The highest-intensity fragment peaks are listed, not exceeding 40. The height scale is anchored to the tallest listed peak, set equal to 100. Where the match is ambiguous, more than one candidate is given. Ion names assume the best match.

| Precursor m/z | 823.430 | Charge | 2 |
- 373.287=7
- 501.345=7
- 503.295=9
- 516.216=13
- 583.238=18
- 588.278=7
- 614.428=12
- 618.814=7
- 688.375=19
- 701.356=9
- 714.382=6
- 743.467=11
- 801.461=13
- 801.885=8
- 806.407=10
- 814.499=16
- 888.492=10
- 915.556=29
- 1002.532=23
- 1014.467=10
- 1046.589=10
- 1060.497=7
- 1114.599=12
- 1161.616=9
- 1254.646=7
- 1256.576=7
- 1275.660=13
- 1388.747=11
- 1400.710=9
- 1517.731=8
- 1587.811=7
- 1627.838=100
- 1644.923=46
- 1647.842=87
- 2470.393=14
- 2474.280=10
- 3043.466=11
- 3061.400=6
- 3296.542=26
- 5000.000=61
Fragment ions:
373.287  y3
501.345  y4
583.238  b5-NH3
614.428  y5
743.467  y6
814.499  y7
915.556  y8
1046.589  y9
1161.616  y10
1275.660  y11
1388.747  y12
Candidate peptides:
#1 QELNDMTAEIQLLK [tentative]
#2 QEINDMTAELQLLK [tentative]
I/L variants: identical fragment masses.

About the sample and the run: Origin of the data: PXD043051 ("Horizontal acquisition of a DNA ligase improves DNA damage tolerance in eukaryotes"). Taxon: Adineta vaga. Conditions of this sample: material: whole animal soluble protein extract. The proteins had been digested by trypsin. Instrument | timsTOF Pro.